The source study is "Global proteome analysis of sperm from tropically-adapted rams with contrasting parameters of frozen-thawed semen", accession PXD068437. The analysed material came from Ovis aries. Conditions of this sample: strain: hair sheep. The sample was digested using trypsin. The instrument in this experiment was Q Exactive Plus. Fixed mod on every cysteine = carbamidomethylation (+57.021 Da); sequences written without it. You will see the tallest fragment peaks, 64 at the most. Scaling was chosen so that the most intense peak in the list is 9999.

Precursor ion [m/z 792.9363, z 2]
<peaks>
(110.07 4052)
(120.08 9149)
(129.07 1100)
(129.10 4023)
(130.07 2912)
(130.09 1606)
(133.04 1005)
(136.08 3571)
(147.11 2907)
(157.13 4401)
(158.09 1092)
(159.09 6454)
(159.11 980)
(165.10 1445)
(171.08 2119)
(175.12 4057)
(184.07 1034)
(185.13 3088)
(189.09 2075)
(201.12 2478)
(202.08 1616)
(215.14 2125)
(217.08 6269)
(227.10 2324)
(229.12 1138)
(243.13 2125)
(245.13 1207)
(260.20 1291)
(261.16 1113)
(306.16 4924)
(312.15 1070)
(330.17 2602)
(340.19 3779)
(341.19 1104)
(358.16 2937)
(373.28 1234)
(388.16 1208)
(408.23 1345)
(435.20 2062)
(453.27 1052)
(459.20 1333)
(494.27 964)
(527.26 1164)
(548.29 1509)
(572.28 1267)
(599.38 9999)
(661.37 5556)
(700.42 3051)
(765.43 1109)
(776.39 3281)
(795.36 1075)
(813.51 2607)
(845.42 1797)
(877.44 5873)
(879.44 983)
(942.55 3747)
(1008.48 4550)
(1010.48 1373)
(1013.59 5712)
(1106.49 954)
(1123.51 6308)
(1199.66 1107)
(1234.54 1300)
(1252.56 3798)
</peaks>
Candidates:
#1 ALSNWAELTPELLK (99%)
Share of listed intensity explained: 34%; Observed mass: 1583.858 Da
Marked peaks:
m/z 147.11: y1
m/z 260.20: y2
m/z 373.28: y3
m/z 599.38: y5
m/z 700.42: y6
m/z 813.51: y7
m/z 942.55: y8
m/z 1013.59: y9
m/z 1199.66: y10
m/z 185.13: b2
m/z 572.28: b5
m/z 129.10: y1-H2O
m/z 130.09: y1-NH3
m/z 157.13: a2
m/z 340.19: internal-PEL
m/z 388.16: internal-SNW
m/z 453.27: internal-PELL
m/z 159.09: Imm-W